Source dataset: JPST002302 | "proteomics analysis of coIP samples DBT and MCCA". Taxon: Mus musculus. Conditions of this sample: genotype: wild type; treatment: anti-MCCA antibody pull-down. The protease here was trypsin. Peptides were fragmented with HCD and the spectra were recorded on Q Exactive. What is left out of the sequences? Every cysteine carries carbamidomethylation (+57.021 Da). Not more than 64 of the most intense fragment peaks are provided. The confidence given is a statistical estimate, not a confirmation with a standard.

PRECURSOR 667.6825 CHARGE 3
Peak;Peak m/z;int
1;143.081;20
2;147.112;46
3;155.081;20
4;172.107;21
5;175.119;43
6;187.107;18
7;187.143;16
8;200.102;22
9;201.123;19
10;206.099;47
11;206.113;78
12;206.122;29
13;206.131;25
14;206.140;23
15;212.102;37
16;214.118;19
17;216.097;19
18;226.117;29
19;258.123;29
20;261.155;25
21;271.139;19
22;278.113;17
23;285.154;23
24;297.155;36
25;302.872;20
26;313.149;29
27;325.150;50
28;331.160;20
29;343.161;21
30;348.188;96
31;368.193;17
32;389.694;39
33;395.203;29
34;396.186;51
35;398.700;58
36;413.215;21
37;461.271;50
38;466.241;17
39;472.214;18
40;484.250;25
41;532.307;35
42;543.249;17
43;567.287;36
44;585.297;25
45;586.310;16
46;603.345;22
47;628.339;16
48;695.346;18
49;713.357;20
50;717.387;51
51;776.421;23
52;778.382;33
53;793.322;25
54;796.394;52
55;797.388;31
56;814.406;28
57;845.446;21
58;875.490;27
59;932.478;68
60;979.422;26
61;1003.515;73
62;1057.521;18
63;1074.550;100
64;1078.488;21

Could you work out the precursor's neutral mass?
2000.026 Da, the result of (m/z minus 1.00728) times 3.

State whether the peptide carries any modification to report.
No, there is none to report.

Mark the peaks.
143.081 is internal-AA, 147.112 is y1, 172.107 is a2, 200.102 is b2, 201.123 is internal-IS, 214.118 is internal-AAA, 216.097 is internal-SQ, 261.155 is y2, 271.139 is b3, 285.154 is internal-AAAA, 325.150 is b4-NH3, 331.160 is y3-NH3, 348.188 is y3, 395.203 is b5-H2O, 396.186 is b5-NH3, 413.215 is b5, 461.271 is y4, 466.241 is b6-H2O, 484.250 is b6, 532.307 is y5, 567.287 is b7-H2O, 585.297 is b7, 603.345 is y6, 695.346 is b8-H2O, 713.357 is b8, 717.387 is y7, 796.394 is b9-H2O, 814.406 is b9, 845.446 is y8, 932.478 is y9, 1003.515 is y10, 1057.521 is y11-NH3, 1074.550 is y11

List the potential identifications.
QAAAAATQTIAASQNAAISNK
Reliability: high, 99%